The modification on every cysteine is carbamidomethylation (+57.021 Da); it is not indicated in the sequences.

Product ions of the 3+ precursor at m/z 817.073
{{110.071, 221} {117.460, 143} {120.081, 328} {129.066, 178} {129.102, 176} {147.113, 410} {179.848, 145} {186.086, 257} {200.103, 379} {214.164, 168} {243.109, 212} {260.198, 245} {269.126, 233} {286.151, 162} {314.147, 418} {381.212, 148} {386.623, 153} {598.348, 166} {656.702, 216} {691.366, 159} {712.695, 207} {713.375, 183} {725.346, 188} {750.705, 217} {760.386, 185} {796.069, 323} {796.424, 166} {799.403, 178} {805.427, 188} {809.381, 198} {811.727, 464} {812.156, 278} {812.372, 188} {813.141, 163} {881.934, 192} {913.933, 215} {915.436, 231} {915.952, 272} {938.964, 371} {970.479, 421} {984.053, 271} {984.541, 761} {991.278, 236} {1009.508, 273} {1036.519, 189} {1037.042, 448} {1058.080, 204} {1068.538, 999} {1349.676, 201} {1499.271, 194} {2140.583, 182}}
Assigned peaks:
147.113  y1
260.198  y2
1009.508  y8
913.933  y15++
970.479  y16++
1068.538  y18++
750.705  y19+++
129.066  b2
200.103  b3
314.147  b4
129.102  y1-H2O
881.934  y15-CH4SO++
286.151  a4
243.109  int GAN
110.071  immonium H
120.081  immonium F
Possible peptides: {"AGANPVIGHM[+15.9949]HPEIFEIMNDIK": "strong"}
Mods: oxidation on M10
Molecular formula: C108H169N29O32S2
Theoretical neutral mass: 2448.1930 Da
Matched intensity: 38%
Backbone bonds with an ion: 8 of 21
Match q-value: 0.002

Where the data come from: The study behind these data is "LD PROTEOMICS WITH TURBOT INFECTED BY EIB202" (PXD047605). The biological material was derived from Scophthalmus maximus. Sample conditions: material: liver lipid droplets; time: 48 hours post-injection; treatment: PBS injection (control). The enzyme used for digestion was trypsin. Mass spectrometer: Q Exactive HF. Fragmentation method: HCD.